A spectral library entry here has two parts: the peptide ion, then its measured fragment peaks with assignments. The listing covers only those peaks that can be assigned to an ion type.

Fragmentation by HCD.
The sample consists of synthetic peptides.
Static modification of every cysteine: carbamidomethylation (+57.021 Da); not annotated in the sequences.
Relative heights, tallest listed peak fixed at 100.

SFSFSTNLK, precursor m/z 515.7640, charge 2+
{120.081, 8} <Imm-F>
{129.102, 2} <y1-H2O>
{130.086, 1} <y1-NH3>
{147.113, 4} <y1>
{207.113, 100} <a2>
{235.108, 41} <b2>
{260.197, 2} <y2>
{304.129, 9} <b3-H2O>
{322.139, 16} <b3>
{374.239, 2} <y3>
{389.708, 23} <y7-H2O^2>
{398.713, 1} <y7^2>
{451.198, 4} <b4-H2O>
{463.243, 4} <y8-H2O^2>
{472.247, 3} <y8^2>
{475.287, 5} <y4>
{506.758, 23} <precursor-H2O^2>
{544.308, 1} <y5-H2O>
{562.319, 41} <y5>
{709.388, 29} <y6>
{778.409, 7} <y7-H2O>
{796.420, 95} <y7>
Assignment confidence: firm

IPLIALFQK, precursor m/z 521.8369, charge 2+
{120.081, 2} <Imm-F>
{129.102, 5} <y1-H2O>
{130.086, 3} <y1-NH3>
{147.113, 6} <y1>
{183.149, 13} <a2>
{199.180, 3} <int LI-CO>
{211.144, 15} <b2>
{227.175, 1} <int LI>
{275.170, 1} <y2>
{324.228, 8} <b3>
{395.266, 3} <int PLIA>
{409.316, 2} <a4>
{422.240, 3} <y3>
{437.313, 2} <b4>
{465.294, 100} <y8^2>
{508.349, 5} <b5>
{513.326, 1} <precursor-NH3^2>
{535.325, 4} <y4>
{606.361, 13} <y5>
{621.430, 1} <b6>
{719.445, 17} <y6>
{832.529, 20} <y7>
{929.582, 18} <y8>
Assignment confidence: firm

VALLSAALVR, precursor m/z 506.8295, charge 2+
{143.118, 10} <a2>
{171.113, 37} <b2>
{173.129, 10} <int LS-CO>
{175.119, 4} <y1>
{185.128, 1} <int AL>
{199.181, 6} <int LL-CO>
{201.123, 13} <int LS>
{227.175, 11} <int LL>
{274.187, 5} <y2>
{284.197, 54} <b3>
{296.197, 3} <int LLS-H2O>
{298.213, 4} <int ALL>
{314.207, 1} <int LLS>
{365.234, 2} <y7^2>
{369.286, 13} <a4>
{387.271, 6} <y3>
{397.281, 20} <b4>
{412.771, 10} <y8-H2O^2>
{421.776, 26} <y8^2>
{456.318, 1} <a5>
{458.309, 16} <y4>
{466.303, 4} <b5-H2O>
{484.314, 6} <b5>
{497.820, 9} <precursor-H2O^2>
{529.346, 24} <y5>
{537.343, 3} <b6-H2O>
{555.351, 4} <b6>
{598.370, 1} <y6-H2O>
{608.371, 1} <b7-H2O>
{616.378, 100} <y6>
{626.388, 2} <b7>
{729.462, 51} <y7>
{739.471, 2} <b8>
{838.541, 1} <b9>
{842.546, 35} <y8>
Assignment confidence: firm

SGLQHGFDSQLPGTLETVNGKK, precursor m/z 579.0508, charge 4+
{120.081, 2} <Imm-F>
{129.102, 2} <y1-H2O>
{147.112, 1} <y1>
{201.123, 2} <int TV>
{216.098, 1} <int SQ>
{381.884, 13} <y11^3>
{419.578, 1} <y12^3>
{421.693, 4} <b8^2>
{465.212, 3} <b9^2>
{491.273, 2} <y14^3>
{520.231, 9} <b10-H2O^2>
{523.795, 2} <y10^2>
{529.238, 12} <b10^2>
{557.292, 1} <y21^4>
{563.315, 3} <y11-H2O^2>
{572.322, 100} <y11^2>
{574.547, 17} <precursor-H2O^4>
{574.797, 20} <precursor-NH3^4>
{576.771, 4} <b11-H2O^2>
{585.780, 10} <b11^2>
{628.864, 17} <y12^2>
{643.335, 2} <y18^3>
{646.387, 2} <y6>
{684.376, 3} <y13-NH3^2>
{686.022, 3} <y19^3>
{692.896, 4} <y13^2>
{713.344, 2} <b14^2>
{723.714, 5} <y20^3>
{727.358, 2} <b7>
{736.414, 4} <y14^2>
{742.722, 4} <y21^3>
{775.430, 2} <y7>
{793.918, 3} <y15^2>
{842.374, 3} <b8>
{929.414, 2} <b9>
{1039.465, 2} <b10-H2O>
{1057.469, 10} <b10>
{1170.558, 4} <b11>
Assignment confidence: firm

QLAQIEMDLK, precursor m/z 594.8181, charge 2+
{101.071, 2} <a1>
{129.102, 7} <y1-H2O>
{130.086, 2} <y1-NH3>
{147.113, 6} <y1>
{214.154, 12} <a2>
{224.139, 3} <b2-H2O>
{225.123, 3} <b2-NH3>
{242.150, 9} <b2>
{260.197, 14} <y2>
{296.160, 6} <b3-NH3>
{313.187, 9} <b3>
{375.223, 3} <y3>
{424.219, 12} <b4-NH3>
{429.723, 5} <y7-H2O^2>
{438.728, 2} <y7^2>
{465.732, 7} <y8-NH3^2>
{474.247, 2} <y8^2>
{506.264, 8} <y4>
{522.272, 2} <y9-NH3^2>
{537.303, 6} <b5-NH3>
{585.812, 100} <precursor-H2O^2>
{635.307, 23} <y5>
{666.345, 2} <b6-NH3>
{748.391, 22} <y6>
{859.423, 5} <y7-NH3>
{876.447, 9} <y7>
{911.429, 7} <b8-H2O>
{929.439, 2} <b8>
{930.457, 2} <y8-NH3>
{947.486, 25} <y8>
{1024.512, 2} <b9-H2O>
{1060.569, 3} <y9>
Assignment confidence: firm

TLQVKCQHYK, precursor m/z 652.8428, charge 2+
{101.071, 6} <Imm-Q>
{147.112, 13} <y1>
{187.144, 42} <a2>
{215.138, 28} <b2>
{310.175, 37} <y2>
{343.197, 41} <b3>
{442.265, 27} <b4>
{447.235, 12} <y3>
{481.747, 13} <y7^2>
{537.267, 48} <y8-NH3^2>
{545.777, 100} <y8^2>
{575.294, 11} <y4>
{579.788, 72} <b9^2>
{602.316, 10} <y9^2>
{643.838, 60} <precursor-H2O^2>
{735.323, 36} <y5>
{863.410, 51} <y6>
{962.489, 68} <y7>
{995.507, 28} <b8>
{1073.524, 13} <y8-NH3>
{1090.544, 34} <y8>
{1158.566, 17} <b9>
Assignment confidence: firm